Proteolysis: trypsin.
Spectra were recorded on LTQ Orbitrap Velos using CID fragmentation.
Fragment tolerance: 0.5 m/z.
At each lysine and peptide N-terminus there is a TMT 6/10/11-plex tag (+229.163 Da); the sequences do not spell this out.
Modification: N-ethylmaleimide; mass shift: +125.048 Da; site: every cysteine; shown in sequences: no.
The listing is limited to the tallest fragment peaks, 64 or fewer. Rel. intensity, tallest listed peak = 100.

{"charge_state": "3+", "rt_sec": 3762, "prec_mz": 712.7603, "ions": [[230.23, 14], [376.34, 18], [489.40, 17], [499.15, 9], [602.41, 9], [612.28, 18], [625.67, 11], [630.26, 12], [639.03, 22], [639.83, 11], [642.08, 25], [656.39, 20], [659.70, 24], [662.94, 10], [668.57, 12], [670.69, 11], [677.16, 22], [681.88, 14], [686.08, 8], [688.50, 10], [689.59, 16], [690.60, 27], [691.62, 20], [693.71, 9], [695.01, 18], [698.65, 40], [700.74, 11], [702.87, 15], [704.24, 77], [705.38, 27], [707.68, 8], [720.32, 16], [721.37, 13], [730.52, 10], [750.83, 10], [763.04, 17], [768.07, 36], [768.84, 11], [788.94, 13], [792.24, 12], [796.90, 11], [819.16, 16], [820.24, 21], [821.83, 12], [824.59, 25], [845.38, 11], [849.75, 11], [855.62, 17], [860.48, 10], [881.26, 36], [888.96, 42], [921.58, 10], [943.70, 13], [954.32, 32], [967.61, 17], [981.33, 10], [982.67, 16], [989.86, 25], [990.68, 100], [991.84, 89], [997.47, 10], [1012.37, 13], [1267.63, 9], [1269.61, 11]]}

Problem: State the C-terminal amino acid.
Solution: K = lysine.

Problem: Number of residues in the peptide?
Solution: A total of 12 residues.

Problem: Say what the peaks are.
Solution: 704.24 b8++, 888.96 y11++, 768.07 b9++, 881.26 b11++, 690.60 b4, 824.59 b10++, 659.70 y7++, 695.01 b8-H2O++, 376.34 y1, 489.40 y2, 788.94 y9++, 845.38 y10++, 730.52 y4, 602.41 y3

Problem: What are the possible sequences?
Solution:
* MSLEETKEQILK (99%)

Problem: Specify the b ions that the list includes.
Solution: b4, b8, b9, b10 and b11.